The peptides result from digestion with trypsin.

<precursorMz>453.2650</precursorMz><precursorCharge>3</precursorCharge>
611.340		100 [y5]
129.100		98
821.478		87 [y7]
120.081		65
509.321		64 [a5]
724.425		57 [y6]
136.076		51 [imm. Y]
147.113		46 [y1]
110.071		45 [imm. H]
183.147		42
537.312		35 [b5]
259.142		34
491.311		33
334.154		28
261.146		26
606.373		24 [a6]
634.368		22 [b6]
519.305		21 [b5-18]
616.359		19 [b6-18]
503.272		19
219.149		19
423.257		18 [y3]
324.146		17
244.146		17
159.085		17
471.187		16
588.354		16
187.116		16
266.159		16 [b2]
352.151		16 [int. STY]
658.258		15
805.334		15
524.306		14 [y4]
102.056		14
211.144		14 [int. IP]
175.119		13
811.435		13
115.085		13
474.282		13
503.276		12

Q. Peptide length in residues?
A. The peptide has 12 residues.

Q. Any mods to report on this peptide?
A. Modifications to report: none.

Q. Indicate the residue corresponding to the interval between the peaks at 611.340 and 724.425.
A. For a gap of 113.085, the match is leucine or isoleucine (L/I), with residue mass 113.084.

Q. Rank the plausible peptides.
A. KHGTIPLSTYLK
Confidence: almost certain, 99%

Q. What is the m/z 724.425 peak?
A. mz=724.425; ion=y6; description=the last 6 residues (LSTYLK), charge 1+

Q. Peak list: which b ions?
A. b2, b5 and b6.

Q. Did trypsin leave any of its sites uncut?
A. The number of missed sites is 1: after K1.

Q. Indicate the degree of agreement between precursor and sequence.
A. The calculated value is m/z 453.2661, and the resulting error is -2.5 ppm.